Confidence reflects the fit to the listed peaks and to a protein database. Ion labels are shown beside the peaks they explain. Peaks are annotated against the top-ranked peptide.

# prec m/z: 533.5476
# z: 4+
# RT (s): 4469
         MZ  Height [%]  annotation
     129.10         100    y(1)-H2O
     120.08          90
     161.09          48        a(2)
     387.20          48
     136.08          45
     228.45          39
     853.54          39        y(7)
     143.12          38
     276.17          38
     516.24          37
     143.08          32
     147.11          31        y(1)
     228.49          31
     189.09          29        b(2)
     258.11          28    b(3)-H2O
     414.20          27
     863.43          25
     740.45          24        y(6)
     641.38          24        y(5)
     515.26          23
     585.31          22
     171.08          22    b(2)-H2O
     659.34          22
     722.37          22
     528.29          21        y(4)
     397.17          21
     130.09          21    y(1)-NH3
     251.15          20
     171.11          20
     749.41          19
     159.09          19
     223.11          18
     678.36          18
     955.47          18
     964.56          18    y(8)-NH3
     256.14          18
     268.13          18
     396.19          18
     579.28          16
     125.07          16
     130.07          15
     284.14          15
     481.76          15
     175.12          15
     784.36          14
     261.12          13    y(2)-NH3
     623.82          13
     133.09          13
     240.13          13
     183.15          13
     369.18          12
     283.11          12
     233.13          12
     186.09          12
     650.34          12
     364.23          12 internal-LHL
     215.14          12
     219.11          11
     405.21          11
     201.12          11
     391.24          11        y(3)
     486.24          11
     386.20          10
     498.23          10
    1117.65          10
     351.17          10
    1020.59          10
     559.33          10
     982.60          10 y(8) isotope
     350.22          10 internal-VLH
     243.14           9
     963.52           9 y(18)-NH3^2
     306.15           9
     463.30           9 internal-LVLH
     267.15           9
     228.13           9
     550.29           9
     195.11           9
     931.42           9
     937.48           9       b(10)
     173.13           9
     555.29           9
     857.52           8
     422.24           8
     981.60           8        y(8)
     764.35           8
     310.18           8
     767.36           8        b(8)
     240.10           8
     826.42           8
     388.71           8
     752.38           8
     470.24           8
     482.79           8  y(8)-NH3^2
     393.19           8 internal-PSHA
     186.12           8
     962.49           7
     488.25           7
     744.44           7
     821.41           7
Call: STSPSHAVVANVQLVLHLMK
How sure: 99%
Mods: none
Molecular formula: C94H159N27O27S
Precursor error: -0.3 ppm
Share of listed intensity explained: 29%
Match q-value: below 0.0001
Residues the ladder does not order: S1-T2, S3-V8, V9-A10, N11-V12, L18-M19

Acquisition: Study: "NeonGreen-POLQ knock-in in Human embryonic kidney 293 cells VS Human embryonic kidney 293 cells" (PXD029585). The sample was obtained from Homo sapiens. The digesting enzyme was trypsin. How were the spectra acquired? On Orbitrap Exploris 480, using HCD.